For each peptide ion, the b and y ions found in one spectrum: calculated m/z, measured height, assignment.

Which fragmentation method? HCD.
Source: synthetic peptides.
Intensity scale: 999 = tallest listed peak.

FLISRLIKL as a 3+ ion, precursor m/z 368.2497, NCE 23
132.102:56 = y1,
260.197:76 = y2,
261.160:110 = b2,
365.253:156 = y6(2+),
374.244:14 = b3,
421.795:999 = y7(2+),
478.337:448 = y8(2+),
729.498:125 = y6,
842.582:26 = y7

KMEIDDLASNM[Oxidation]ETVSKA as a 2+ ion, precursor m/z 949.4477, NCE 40
218.150:999 = y2,
260.143:386 = b2,
305.182:664 = y3,
389.185:483 = b3,
502.269:258 = b4,
617.296:420 = b5,
732.323:386 = b6,
845.407:395 = b7,
916.444:414 = b8,
1003.477:212 = b9,
1117.519:166 = b10

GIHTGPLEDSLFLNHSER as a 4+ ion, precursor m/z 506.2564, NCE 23
171.113:10 = b2,
175.119:18 = y1,
264.630:7 = y4(2+),
282.150:348 = b6(2+),
301.487:9 = y7(3+),
304.162:4 = y2,
308.172:22 = b3,
321.651:48 = y5(2+),
338.692:162 = b7(2+),
368.193:28 = y9(3+),
378.193:153 = y6(2+),
391.194:28 = y3,
403.214:266 = b8(2+),
406.535:37 = y10(3+),
409.219:19 = b4,
449.549:37 = y11(3+),
451.728:691 = y7(2+),
460.727:135 = b9(2+),
466.241:115 = b5,
487.244:13 = y12(3+),
504.243:68 = b10(2+),
508.270:353 = y8(2+),
519.595:22 = y13(3+),
528.253:32 = y4,
538.602:5 = y14(3+),
551.786:414 = y9(2+),
560.785:11 = b11(2+),
563.294:115 = b6,
572.285:6 = y15(3+),
609.299:999 = y10(2+),
617.971:14 = y16(3+),
642.295:62 = y5,
673.820:482 = y11(2+),
676.378:259 = b7,
730.362:53 = y12(2+),
755.379:44 = y6,
805.420:47 = b8,
902.448:30 = y7,
920.447:18 = b9,
1007.479:18 = b10